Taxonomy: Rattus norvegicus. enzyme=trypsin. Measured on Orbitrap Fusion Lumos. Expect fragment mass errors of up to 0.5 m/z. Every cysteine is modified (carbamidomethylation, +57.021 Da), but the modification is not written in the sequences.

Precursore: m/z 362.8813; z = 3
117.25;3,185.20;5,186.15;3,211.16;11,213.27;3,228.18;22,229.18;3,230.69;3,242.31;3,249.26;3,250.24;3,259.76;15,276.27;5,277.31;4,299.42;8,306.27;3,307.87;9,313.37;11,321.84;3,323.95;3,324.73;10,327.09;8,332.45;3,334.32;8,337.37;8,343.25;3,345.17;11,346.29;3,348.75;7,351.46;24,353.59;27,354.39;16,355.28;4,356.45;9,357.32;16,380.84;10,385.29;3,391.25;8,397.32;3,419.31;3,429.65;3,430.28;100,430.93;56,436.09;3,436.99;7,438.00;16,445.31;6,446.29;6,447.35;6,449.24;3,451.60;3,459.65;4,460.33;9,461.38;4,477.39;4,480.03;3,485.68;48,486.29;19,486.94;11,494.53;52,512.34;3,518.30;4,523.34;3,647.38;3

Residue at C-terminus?
K = lysine.

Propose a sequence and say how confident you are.
VQVLEGWKK, high, 98%

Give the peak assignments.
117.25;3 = unknown,185.20;5 = unknown,186.15;3 = unknown,211.16;11 = b2-NH3,213.27;3 = unknown,228.18;22 = b2,229.18;3 = unknown,230.69;3 = unknown,242.31;3 = unknown,249.26;3 = unknown,250.24;3 = unknown,259.76;15 = y4^2,276.27;5 = unknown,277.31;4 = unknown,299.42;8 = unknown,306.27;3 = unknown,307.87;9 = unknown,313.37;11 = unknown,321.84;3 = unknown,323.95;3 = unknown,324.73;10 = unknown,327.09;8 = unknown,332.45;3 = unknown,334.32;8 = unknown,337.37;8 = unknown,343.25;3 = unknown,345.17;11 = unknown,346.29;3 = unknown,348.75;7 = unknown,351.46;24 = unknown,353.59;27 = unknown,354.39;16 = unknown,355.28;4 = unknown,356.45;9 = unknown,357.32;16 = unknown,380.84;10 = y6^2,385.29;3 = unknown,391.25;8 = unknown,397.32;3 = unknown,419.31;3 = unknown,429.65;3 = unknown,430.28;100 = y7^2,430.93;56 = unknown,436.09;3 = unknown,436.99;7 = unknown,438.00;16 = unknown,445.31;6 = unknown,446.29;6 = unknown,447.35;6 = unknown,449.24;3 = unknown,451.60;3 = unknown,459.65;4 = unknown,460.33;9 = unknown,461.38;4 = unknown,477.39;4 = unknown,480.03;3 = unknown,485.68;48 = unknown,486.29;19 = unknown,486.94;11 = unknown,494.53;52 = y8^2,512.34;3 = unknown,518.30;4 = y4,523.34;3 = unknown,647.38;3 = y5

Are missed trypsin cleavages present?
1, namely after K8.

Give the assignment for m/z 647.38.
The signal at m/z 647.38 corresponds to y5, namely the last 5 residues (EGWKK), charge 1+.

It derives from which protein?
NAD(P)H dehydrogenase [quinone] 1 (Nqo1, P05982), residues 202 to 210.